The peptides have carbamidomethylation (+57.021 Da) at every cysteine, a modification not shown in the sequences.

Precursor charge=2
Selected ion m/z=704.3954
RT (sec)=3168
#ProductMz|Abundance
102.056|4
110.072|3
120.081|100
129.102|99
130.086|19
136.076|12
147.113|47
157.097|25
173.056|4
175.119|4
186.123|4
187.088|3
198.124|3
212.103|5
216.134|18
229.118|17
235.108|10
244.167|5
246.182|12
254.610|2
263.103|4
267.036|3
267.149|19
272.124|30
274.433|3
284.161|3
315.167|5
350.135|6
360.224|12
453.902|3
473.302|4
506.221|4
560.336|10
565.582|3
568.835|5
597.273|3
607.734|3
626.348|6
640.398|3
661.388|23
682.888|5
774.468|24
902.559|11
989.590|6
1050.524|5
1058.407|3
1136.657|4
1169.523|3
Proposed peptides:
1. (carb)-IDFSKLTSLNVK (firm)
Modified residues: carbamylation on the N-terminus
Mass error: -0.5 ppm
Explained intensity: 80%
Bonds covered: 11 of 11
Order not shown by the fragments: none
Matched peaks: 120.081 imm(F), 129.102 a1, 147.113 y1, 272.124 b2, 157.097 b1, 774.468 y7, 661.388 y6, 130.086 y1-NH3, 216.134 internal SK, 360.224 y3, 246.182 y2, 902.559 y8, 560.336 y5, 235.108 internal FS, 626.348 y11++, 989.590 y9, 350.135 internal DFS, 568.835 y10++, 315.167 internal SLN, 473.302 y4, 263.103 internal DF, 1136.657 y10, 506.221 b4, 198.124 internal SK-H2O

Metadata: The sample analysed here came from Homo sapiens. Cleaved with trypsin. Peptides were fragmented with HCD.